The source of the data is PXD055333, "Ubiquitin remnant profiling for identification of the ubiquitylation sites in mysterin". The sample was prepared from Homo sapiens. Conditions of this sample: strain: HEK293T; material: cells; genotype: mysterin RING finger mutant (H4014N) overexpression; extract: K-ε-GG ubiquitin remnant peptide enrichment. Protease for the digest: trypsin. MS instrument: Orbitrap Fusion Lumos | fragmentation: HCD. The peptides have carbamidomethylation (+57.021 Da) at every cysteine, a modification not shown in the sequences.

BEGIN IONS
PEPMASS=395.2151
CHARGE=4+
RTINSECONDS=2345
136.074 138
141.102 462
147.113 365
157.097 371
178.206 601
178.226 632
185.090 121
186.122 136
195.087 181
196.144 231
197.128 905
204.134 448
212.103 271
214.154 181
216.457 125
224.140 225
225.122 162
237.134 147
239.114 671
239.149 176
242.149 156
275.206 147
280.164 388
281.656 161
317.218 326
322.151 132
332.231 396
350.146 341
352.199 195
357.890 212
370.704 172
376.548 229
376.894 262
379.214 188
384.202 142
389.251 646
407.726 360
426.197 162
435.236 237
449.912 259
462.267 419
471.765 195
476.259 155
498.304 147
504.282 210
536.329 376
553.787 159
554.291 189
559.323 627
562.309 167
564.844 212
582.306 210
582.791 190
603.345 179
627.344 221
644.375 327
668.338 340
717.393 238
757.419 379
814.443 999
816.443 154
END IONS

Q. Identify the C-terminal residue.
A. K = lysine.

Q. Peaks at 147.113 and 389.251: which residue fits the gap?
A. The observed gap, 242.138, agrees with the residue mass of lysine (K) with a diglycine remnant of ubiquitin, 242.138.

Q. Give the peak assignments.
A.
ion	m/z
y6	814.443
y2	389.251
b2	157.097
y1	147.113
y6^2+	407.726
internal PNVDK(gg)	668.338
y5	717.393
b6	627.344
y3	504.282
y4	603.345
internal PNVD	426.197
y7^2+	476.259

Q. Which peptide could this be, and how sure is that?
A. {"GVQLQTHPNVDK(gg)K": 0.98}

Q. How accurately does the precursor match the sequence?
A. The mass error is -0.5 ppm, as the calculated m/z is 395.2153.

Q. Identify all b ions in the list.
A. b2 and b6.